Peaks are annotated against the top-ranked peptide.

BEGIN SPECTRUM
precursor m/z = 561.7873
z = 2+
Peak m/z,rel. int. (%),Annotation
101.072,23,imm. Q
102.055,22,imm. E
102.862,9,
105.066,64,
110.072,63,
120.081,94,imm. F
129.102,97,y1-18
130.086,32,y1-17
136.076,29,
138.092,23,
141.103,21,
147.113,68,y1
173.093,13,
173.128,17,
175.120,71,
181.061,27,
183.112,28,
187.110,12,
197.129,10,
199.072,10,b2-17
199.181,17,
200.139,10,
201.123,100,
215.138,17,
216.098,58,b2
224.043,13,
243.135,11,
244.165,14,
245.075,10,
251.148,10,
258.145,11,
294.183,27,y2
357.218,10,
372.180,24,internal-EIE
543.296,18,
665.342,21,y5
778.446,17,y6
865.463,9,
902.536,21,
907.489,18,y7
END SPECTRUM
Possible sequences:
#1 SQEIEIEFK [0.99]
Calculated monoisotopic mass: 1121.5605 Da; Precursor error: -0.4 ppm; Intensity explained: 44%; Bond coverage: 5 of 8; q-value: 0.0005; Protein: Putative triphosphatase YjbK (yjbK, O31609); Protein positions: 2-10; Measured neutral mass: 1121.560 Da; Order taken from the database: S1-Q2, E5-E7

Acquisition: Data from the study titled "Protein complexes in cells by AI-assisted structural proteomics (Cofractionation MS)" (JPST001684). Sample from Bacillus subtilis subsp. subtilis str. 168. Conditions of this sample: strain: 168. Digestion enzyme: trypsin. Note that the instrument was Q Exactive.